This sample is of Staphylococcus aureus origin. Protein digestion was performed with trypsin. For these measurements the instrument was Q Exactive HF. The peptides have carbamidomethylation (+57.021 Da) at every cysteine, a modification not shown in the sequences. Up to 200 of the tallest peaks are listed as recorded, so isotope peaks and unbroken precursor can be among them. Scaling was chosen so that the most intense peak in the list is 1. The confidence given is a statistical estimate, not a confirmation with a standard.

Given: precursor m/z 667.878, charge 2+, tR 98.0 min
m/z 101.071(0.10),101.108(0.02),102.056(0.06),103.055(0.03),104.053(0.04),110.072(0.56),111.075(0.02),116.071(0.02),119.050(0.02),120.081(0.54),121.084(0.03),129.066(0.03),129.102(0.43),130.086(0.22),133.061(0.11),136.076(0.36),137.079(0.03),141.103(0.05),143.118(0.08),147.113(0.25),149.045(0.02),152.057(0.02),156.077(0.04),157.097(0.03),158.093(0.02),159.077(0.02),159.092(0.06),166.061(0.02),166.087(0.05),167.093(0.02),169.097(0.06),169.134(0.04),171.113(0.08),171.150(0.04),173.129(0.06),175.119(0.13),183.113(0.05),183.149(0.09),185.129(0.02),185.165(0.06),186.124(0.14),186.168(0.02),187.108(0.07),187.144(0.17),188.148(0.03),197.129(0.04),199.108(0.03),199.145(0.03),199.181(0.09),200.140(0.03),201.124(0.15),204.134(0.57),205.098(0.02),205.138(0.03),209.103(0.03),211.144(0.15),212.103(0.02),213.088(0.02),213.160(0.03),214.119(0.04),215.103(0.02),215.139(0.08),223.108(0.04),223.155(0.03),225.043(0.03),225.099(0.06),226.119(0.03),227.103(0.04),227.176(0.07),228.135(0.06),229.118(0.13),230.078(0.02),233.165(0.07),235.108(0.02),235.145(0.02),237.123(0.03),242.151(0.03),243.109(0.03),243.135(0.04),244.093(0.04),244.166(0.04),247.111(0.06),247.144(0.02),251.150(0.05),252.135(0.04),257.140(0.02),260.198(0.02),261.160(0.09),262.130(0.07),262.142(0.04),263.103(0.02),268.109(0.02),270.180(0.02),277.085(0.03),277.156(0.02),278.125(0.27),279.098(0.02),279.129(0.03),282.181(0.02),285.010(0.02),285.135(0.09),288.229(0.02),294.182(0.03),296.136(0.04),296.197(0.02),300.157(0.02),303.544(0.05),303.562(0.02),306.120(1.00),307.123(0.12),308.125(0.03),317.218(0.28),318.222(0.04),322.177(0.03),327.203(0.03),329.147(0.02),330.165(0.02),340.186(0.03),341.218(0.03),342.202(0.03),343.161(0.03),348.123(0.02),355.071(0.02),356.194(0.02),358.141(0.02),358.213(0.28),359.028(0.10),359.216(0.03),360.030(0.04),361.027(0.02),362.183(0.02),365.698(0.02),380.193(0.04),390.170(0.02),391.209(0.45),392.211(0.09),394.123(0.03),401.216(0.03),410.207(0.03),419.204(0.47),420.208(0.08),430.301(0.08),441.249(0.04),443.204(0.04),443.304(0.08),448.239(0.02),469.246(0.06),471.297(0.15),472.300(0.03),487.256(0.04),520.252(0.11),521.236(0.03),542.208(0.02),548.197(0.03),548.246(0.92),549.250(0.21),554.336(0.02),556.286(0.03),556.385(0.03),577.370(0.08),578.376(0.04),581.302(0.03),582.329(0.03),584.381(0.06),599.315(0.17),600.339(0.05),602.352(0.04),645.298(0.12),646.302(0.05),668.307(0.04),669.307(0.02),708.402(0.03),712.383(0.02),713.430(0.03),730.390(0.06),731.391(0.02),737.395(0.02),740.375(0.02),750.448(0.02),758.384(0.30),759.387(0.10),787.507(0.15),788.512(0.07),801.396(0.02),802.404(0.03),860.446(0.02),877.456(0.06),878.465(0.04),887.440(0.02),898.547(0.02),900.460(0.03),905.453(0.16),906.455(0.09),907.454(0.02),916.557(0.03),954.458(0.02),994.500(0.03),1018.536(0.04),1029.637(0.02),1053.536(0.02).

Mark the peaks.
306.120 = b3; 548.246 = b5; 204.134 = y2; 110.072 = imm H; 120.081 = imm F; 419.204 = b4; 391.209 = a4; 129.102 = y1-H2O; 758.384 = b7; 317.218 = y3; 358.213 = int PIF; 278.125 = a3; 147.113 = y1; 130.086 = y1-NH3; 549.250 = b5 iso1; 905.453 = b8; 471.297 = int PIFI; 787.507 = y7; 211.144 = int PI; 186.124 = y2-H2O; 307.123 = b3 iso1; 645.298 = b6; 520.252 = a5; 759.387 = b7 iso1; 101.071 = imm Q; 261.160 = int IF; 183.149 = int PI-CO; 199.181 = int IL-CO; 392.211 = a4 iso1; 906.455 = b8 iso1; 171.113 = int LG; 577.370 = y5; 420.208 = b4 iso1; 430.301 = y4; 143.118 = int LG-CO; 215.139 = int LE-CO; 788.512 = y7 iso1; 227.176 = int IL; 233.165 = int IF-CO; 187.108 = y2-NH3; 730.390 = a7; 877.456 = a8; 584.381 = int PIFIL; 102.056 = imm E; 646.302 = b6 iso1; 251.150 = int HL; 487.256 = int EPIF; 227.103 = int EP; 578.376 = y5 iso1; 318.222 = y3 iso1; 243.135 = int LE; 878.465 = a8 iso1; 1018.536 = b9; 380.193 = int HLE; 199.108 = int EP-CO; 472.300 = int PIFI iso1; 121.084 = imm F iso1; 223.155 = int HL-CO; 205.138 = y2 iso1; 279.129 = a3 iso1; 359.216 = int PIF iso1; 916.557 = y8; 322.177 = int LEP-H2O; 340.186 = int LEP; 308.125 = b3 iso2; 887.440 = b8-H2O; 907.454 = b8 iso2; 731.391 = a7 iso1; 1029.637 = y9; 362.183 = int HLE-H2O; 101.108 = imm K; 111.075 = imm H iso1; 898.547 = y8-H2O; 740.375 = b7-H2O

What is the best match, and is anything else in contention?
(pyro)-QGHLEPIFILGK
Posterior probability: 99%